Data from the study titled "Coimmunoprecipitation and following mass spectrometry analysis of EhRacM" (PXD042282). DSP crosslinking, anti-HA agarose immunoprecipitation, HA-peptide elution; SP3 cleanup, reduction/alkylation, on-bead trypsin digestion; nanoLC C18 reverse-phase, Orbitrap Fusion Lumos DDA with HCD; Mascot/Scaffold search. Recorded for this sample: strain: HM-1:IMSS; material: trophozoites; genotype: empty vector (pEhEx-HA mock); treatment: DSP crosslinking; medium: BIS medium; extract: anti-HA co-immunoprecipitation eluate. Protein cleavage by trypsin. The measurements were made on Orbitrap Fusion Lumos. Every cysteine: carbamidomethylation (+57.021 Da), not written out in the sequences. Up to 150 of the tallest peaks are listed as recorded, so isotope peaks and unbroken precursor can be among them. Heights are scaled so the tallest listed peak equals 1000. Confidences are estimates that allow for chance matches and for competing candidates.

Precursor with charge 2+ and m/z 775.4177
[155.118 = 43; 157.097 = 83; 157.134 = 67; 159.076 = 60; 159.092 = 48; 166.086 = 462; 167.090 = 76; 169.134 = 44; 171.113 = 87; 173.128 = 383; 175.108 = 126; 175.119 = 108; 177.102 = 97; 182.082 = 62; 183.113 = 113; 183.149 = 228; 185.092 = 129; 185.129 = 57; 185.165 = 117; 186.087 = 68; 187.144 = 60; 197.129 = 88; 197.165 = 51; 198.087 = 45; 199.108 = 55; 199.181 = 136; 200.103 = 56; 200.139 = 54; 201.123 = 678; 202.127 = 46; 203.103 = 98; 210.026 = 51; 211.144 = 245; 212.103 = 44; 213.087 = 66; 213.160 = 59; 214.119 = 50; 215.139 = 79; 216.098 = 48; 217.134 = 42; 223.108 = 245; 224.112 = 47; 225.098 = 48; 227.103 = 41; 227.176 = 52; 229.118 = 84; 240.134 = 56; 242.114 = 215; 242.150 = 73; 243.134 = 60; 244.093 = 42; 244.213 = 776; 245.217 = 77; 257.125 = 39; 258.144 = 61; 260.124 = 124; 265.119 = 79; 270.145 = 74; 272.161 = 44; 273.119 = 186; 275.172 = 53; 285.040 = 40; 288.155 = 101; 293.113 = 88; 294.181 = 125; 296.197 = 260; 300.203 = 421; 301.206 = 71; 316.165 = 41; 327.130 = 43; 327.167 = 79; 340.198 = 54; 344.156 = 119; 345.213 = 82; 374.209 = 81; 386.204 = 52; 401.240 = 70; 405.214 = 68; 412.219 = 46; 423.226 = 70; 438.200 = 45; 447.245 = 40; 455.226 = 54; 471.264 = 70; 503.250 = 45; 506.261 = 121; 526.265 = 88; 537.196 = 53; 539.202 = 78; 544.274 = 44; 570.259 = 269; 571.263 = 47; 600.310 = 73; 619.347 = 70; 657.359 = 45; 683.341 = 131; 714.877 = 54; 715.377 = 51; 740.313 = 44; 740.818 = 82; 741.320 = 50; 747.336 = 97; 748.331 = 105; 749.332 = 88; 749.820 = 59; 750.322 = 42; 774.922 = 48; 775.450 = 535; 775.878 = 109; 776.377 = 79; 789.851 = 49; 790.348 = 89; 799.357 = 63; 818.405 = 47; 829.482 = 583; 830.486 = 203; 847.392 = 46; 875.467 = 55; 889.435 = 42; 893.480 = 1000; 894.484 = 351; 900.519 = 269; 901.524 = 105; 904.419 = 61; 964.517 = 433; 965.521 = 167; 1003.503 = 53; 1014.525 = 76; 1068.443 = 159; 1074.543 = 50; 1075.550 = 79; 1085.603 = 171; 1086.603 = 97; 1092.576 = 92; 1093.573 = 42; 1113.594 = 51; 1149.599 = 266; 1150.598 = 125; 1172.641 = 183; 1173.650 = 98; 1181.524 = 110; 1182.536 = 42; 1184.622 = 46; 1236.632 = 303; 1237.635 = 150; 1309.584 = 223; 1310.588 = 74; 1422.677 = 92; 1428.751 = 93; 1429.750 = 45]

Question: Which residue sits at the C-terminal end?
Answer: Residue: lysine (K).

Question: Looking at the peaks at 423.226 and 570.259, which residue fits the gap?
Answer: A residue mass of 147.035, that of methionine (M) with oxidation, matches the observed gap of 147.033.

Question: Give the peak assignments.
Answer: 294.181 -> y(2) +FK, 423.226 -> y(3) +E, 570.259 -> y(4) +M(ox), 683.341 -> y(5) +I, 893.480 -> y(7) +PL, 447.245 -> y(7)^2+, 964.517 -> y(8) +A, 1092.576 -> y(9) +Q, 1149.599 -> y(10) +G, 1236.632 -> y(11) +S, 201.123 -> b(2) +LS, 401.240 -> b(4) +LS, 657.359 -> b(7) +GQA, 405.214 -> y(3)-H2O, 506.261 -> y(4)-CH4SO, 619.347 -> y(5)-CH4SO, 829.482 -> y(7)-CH4SO, 875.467 -> y(7)-H2O, 900.519 -> y(8)-CH4SO, 1075.550 -> y(9)-NH3, 1085.603 -> y(10)-CH4SO, 183.113 -> b(2)-H2O, 296.197 -> b(3)-H2O, 173.128 -> a(2), 240.134 -> int. LSG-H2O, 257.125 -> int. GQA, 258.144 -> int. LSG, 270.145 -> int. SLS-H2O, 273.119 -> int. SGQ, 288.155 -> int. SLS, 344.156 -> int. SGQA, 374.209 -> int. LIM(ox), 386.204 -> int. LSGQ, 471.264 -> int. PLIM(ox), 503.250 -> int. LIM(ox)E, 600.310 -> int. PLIM(ox)E, 202.127 -> b(2) M+1, 571.263 -> y(4) M+1, 830.486 -> y(7)-CH4SO M+1, 894.484 -> y(7) M+1, 901.524 -> y(8)-CH4SO M+1, 965.521 -> y(8) M+1, 1086.603 -> y(10)-CH4SO M+1, 1093.573 -> y(9) M+1, 1150.598 -> y(10) M+1, 1237.635 -> y(11) M+1

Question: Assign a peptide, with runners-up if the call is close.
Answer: LSLSGQAPLIM(ox)EFK, 0.99

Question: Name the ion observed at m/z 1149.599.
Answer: The peak at m/z 1149.599 is assigned to y(10), which represents the last 10 residues (GQAPLIMEFK), charge 1+.